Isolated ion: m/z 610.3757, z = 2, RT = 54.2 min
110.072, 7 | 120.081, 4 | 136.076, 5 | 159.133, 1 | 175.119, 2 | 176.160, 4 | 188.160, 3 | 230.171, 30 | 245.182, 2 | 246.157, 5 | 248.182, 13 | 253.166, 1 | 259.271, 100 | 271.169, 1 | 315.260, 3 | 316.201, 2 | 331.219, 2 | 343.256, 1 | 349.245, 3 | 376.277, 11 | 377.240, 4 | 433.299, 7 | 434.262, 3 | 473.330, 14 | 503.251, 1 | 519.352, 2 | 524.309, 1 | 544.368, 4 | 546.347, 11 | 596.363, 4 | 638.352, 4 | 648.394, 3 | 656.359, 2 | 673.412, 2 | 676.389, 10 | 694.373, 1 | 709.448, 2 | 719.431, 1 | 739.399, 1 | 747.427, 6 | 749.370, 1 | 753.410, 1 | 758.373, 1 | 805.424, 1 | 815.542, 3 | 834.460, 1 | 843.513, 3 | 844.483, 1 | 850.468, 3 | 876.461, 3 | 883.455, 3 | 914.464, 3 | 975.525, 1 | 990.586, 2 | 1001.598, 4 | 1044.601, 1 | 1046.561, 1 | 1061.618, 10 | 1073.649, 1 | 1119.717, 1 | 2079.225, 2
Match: (tmt)-FGLEAPK(tmt) [almost certain]
Mods: a TMT 6/10/11-plex tag on the N-terminus and a TMT 6/10/11-plex tag on K7 | Calculated mass: 1218.7378 Da | Bond coverage: 6 of 6 | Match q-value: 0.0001 | Protein: Uncharacterized protein YrdA (yrdA, O07079) | Residues: 160-166 | Measured neutral mass: 1218.737 Da | Order not shown by the fragments: none
Identified fragments: y1 (376.277), y2 (473.330), y3 (544.368), y4 (673.412), y6 (843.513), b1 (377.240), b2 (434.262), b4 (676.389), b5 (747.427), b6 (844.483), a1 (349.245), a3 (519.352), a4 (648.394), a5 (719.431), imm F (120.081), cleaved tag (230.171)

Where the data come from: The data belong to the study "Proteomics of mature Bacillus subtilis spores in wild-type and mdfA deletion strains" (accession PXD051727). The sample analysed here came from Bacillus subtilis PY79. The sample: strain: PY79; material: mature spores; extract: high pH reversed-phase peptide fraction; fraction: 5. Digestion enzyme: trypsin. MS used: Orbitrap Fusion.